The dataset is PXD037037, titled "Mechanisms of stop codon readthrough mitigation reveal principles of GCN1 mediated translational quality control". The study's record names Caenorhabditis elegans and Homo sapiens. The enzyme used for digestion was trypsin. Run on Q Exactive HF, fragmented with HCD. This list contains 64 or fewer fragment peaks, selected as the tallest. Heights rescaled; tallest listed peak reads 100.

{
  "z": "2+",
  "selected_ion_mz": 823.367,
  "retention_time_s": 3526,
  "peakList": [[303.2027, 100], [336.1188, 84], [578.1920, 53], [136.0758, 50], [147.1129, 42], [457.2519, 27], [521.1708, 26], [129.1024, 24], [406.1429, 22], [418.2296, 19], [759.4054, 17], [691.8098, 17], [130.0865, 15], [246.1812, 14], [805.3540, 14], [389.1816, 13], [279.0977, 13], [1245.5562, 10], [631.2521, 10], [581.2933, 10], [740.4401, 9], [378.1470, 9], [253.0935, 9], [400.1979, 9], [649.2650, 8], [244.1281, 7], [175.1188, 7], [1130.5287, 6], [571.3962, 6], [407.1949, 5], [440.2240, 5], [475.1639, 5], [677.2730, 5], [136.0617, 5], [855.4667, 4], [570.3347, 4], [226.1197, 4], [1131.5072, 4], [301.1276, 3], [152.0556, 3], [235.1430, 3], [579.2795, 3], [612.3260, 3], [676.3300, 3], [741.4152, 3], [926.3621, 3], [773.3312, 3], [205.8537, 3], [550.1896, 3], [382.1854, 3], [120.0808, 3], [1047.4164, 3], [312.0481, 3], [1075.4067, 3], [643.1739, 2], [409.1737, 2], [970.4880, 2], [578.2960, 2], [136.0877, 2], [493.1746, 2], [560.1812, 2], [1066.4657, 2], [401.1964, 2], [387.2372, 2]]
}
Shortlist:
1) VYHDC[+57.0215]DDGIIPGQR selected as M+1 (prob. 0.25)
2) something unlisted (prob. 0.75)
Measured neutral mass: 1644.719 Da (M+1 peak)
Annotation:
175.12 → y1 +R
457.25 → y4 +PGQ
570.33 → y5 +I
740.44 → y7 +GI
855.47 → y8 +D
970.49 → y9 +D
1130.53 → y10 +C[+57.0215]
1245.56 → y11 +D
691.81 → y12^2+ +H
773.33 → y13^2+ +Y
400.20 → b3 +VYH
1075.41 → b9
440.22 → y4-NH3
382.19 → b3-H2O
235.14 → a2
1047.42 → a9
136.08 → imm Y